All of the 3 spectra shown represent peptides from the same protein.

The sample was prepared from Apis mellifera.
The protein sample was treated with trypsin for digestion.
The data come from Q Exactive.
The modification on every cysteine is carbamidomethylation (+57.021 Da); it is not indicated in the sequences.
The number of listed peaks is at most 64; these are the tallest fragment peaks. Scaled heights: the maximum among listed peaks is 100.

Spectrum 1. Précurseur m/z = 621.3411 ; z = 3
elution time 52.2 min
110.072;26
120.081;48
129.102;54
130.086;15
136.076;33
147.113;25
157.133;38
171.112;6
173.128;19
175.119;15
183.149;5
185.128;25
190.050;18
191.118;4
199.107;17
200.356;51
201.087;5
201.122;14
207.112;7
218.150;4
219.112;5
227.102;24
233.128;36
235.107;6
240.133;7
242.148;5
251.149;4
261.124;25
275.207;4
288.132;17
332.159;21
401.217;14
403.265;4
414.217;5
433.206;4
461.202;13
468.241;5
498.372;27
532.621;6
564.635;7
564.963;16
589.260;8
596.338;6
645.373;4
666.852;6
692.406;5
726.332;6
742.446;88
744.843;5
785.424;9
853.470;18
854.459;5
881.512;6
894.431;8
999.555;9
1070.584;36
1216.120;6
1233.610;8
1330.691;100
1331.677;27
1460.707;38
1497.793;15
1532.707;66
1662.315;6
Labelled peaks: 147.113 = y1, 275.207 = y2, 403.265 = y3, 742.446 = y6, 999.555 = y8, 1070.584 = y9, 1330.691 = y11, 185.128 = b2, 129.102 = y1-H2O, 130.086 = y1-NH3, 853.470 = y7-NH3, 401.217 = b4-H2O, 157.133 = a2, 332.159 = int(PYA), 461.202 = int(PYAE), 589.260 = int(PYAEQ), 596.338 = int(PEIQK), 120.081 = immonium F, 136.076 = immonium Y
Proposed sequence: IAFSIPYAEQPEIQKK
Estimated confidence: 0.99
Could also be: none found

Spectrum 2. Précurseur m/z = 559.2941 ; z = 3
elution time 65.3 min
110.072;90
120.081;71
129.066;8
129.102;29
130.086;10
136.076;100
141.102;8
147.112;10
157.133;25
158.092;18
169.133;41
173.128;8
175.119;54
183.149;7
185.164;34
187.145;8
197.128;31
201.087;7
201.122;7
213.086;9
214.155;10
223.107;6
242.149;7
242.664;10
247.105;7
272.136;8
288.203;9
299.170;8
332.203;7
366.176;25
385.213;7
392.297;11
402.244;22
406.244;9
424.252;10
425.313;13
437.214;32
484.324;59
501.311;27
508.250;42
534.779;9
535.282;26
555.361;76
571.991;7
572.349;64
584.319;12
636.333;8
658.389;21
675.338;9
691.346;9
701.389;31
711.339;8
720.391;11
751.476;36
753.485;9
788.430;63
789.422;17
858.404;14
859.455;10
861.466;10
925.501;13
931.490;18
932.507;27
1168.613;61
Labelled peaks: 175.119 = y1, 402.244 = y3, 501.311 = y4, 572.349 = y5, 701.389 = y6, 788.430 = y7, 859.455 = y8, 242.149 = b2, 158.092 = y1-NH3, 272.136 = y2-NH3, 385.213 = y3-NH3, 424.252 = b4-H2O, 636.333 = b6-H2O, 214.155 = a2, 136.076 = immonium Y
Proposed sequence: QLSIPDYASEAVLNR
Estimated confidence: 0.99
Could also be: none found

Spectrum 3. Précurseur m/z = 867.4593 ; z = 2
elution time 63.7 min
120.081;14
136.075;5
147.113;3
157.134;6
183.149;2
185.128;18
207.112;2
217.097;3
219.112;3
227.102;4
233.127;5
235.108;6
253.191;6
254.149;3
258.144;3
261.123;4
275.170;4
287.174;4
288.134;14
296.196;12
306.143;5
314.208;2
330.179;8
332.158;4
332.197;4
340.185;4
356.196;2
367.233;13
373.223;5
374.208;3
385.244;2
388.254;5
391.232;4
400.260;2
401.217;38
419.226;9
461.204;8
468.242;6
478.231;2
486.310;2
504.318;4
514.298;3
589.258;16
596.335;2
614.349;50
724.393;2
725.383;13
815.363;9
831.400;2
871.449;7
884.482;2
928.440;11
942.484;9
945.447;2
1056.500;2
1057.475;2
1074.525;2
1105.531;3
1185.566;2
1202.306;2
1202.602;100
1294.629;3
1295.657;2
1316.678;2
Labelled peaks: 147.113 = y1, 275.170 = y2, 388.254 = y3, 614.349 = y5, 871.449 = y7, 942.484 = y8, 1202.602 = y10, 185.128 = b2, 332.197 = b3, 419.226 = b4, 258.144 = y2-NH3, 596.335 = y5-H2O, 724.393 = y6-H2O, 725.383 = y6-NH3, 1185.566 = y10-NH3, 401.217 = b4-H2O, 514.298 = b5-H2O, 157.134 = a2, 391.232 = a4, 207.112 = int(FS-CO), 217.097 = int(FS-H2O), 219.112 = int(AF), 227.102 = int(PE), 233.127 = int(PY-CO), 235.108 = int(FS), 261.123 = int(PY), 288.134 = int(AFS-H2O), 306.143 = int(AFS), 332.158 = int(PYA), 340.185 = int(PEI), 374.208 = int(IPY), 461.204 = int(PYAE), 468.242 = int(QPEI), 589.258 = int(PYAEQ), 120.081 = immonium F, 136.075 = immonium Y
Proposed sequence: IAFSIPYAEQPEIQK
Estimated confidence: 0.99
Could also be: none found

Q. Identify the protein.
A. Glyoxalase domain-containing protein 4 (552722, A0A7M7R9K2).

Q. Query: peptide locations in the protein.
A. IAFSIPYAEQPEIQK (200-214), IAFSIPYAEQPEIQKK (200-215), QLSIPDYASEAVLNR (261-275).

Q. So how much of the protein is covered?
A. Coverage by residue: 31 of 281 (11%).